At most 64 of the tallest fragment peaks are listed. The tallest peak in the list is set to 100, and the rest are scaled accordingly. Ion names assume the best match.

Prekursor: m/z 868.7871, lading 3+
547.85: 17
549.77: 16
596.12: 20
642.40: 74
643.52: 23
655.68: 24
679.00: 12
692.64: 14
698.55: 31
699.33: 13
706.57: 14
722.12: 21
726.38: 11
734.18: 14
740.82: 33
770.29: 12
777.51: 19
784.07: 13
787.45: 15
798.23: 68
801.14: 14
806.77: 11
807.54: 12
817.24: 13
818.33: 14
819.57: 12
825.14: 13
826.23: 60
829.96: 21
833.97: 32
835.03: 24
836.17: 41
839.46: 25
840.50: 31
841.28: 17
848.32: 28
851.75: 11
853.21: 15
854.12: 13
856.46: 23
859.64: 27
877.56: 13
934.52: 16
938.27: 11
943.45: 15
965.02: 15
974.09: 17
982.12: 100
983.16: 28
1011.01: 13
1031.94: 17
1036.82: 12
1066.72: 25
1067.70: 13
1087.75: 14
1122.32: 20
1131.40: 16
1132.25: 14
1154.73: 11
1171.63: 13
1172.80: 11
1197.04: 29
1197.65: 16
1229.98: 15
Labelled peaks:
642.40: y6
643.52: y6 13C
787.45: b6 or y14²⁺
798.23: y20³⁺
836.17: y15²⁺
934.52: b7
974.09: y17²⁺
982.12: b16²⁺
1066.72: y18²⁺
1131.40: y19²⁺
Peptide candidates:
1) VLMEK(+57.02)EFPGFLENQKDPLAVDK - doubtful
2) (+57.02)-VLMEKEFPGFLENQKDPLAVDK - doubtful
3) VLMEKE(+57.02)FPGFLENQKDPLAVDK - doubtful
4) VLME(+57.02)KEFPGFLENQKDPLAVDK - doubtful
Too few site-determining ions to place the modification firmly.

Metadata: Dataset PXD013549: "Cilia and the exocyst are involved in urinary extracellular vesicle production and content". Taxonomy: Canis lupus familiaris. Recorded for this sample: strain: MDCK; material: extracellular vesicles from conditioned medium; medium: MEM with 5% exosome-depleted FBS; extract: ultracentrifugation pellet, tryptic digest. Protein cleavage by trypsin. Which instrument? LTQ Orbitrap Elite. Fragment masses are of low resolution, good to about 0.5 m/z.